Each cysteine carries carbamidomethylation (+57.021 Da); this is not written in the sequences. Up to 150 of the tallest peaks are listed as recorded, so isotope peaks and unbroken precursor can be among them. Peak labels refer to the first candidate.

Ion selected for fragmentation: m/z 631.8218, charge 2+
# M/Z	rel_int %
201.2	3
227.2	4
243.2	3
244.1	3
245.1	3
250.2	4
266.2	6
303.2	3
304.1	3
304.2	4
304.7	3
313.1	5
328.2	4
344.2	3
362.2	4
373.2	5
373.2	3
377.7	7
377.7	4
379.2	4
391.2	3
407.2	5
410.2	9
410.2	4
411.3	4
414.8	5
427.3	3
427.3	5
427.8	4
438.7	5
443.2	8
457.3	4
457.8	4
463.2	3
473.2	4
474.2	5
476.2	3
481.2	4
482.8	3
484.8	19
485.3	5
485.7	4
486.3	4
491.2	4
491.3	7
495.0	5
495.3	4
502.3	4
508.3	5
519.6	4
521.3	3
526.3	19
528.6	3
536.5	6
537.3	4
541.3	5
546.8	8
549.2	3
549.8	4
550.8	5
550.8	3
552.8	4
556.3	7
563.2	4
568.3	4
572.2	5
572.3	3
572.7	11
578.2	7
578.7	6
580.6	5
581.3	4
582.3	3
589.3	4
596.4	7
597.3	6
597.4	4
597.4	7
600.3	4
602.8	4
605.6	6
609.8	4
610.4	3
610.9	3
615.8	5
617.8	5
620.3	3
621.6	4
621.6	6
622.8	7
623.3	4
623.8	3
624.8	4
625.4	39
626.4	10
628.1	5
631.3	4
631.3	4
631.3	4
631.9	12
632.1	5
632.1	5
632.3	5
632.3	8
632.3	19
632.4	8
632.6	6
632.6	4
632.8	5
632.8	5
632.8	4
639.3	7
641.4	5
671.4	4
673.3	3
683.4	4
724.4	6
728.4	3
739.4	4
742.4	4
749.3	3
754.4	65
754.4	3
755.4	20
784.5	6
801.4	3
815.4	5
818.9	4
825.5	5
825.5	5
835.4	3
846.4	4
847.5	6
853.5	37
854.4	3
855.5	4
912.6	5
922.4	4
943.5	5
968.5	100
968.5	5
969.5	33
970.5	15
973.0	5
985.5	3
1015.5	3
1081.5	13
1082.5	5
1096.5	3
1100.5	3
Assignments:
| m/z | ion |
|---|---|
| 410.2 | y3 |
| 328.2 | b3 |
| 526.3 | b5 |
| 625.4 | b6 |
| 754.4 | b7 |
| 853.5 | b8 |
| 968.5 | b9 |
| 484.8 | b9^2 |
| 1081.5 | b10 |
| 620.3 | y5-H2O |
| 407.2 | b4-H2O |
| 508.3 | b5-H2O |
| 835.4 | b8-H2O |
| 626.4 | b6 iso1 |
| 854.4 | b8 iso1 |
| 1082.5 | b10 iso1 |
ID: RGNPTVEVDLY (near certain)
Molecular formula: C55H87N15O19
Monoisotopic mass: 1261.6303 Da
Error: -1.0 ppm
Cleavages seen: 7 of 10
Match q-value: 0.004
Source protein: Gamma-enolase (ENO2, P09104)
Measured neutral mass: 1261.629 Da
Termini: one end was not made by the enzyme

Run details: The specimen is from Homo sapiens. Peptides were generated by digestion with chymotrypsin. The spectra were recorded on timsTOF Pro 2. MS2 resolution: low (0.5 m/z tolerance).